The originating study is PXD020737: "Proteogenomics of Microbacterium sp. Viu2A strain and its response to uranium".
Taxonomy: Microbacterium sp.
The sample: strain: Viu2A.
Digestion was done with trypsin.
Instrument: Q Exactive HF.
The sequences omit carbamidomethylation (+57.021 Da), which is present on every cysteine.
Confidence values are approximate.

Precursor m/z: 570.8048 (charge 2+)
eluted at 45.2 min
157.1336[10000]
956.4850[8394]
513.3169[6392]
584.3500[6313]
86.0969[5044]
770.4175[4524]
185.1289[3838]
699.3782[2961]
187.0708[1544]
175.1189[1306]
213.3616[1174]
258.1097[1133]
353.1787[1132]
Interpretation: ALGEADAPGALR
Conf.: 99%
Modified residues: none; Precursor error: +1.4 ppm; Intensity explained: 98%; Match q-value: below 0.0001; Measured neutral mass: 1139.595 Da
Marked peaks: 175.1189 y1; 513.3169 y5; 584.3500 y6; 699.3782 y7; 770.4175 y8; 956.4850 y10; 185.1289 b2; 353.1787 b4-18; 157.1336 a2; 187.0708 internal-GE; 258.1097 internal-GEA; 86.0969 imm. L/I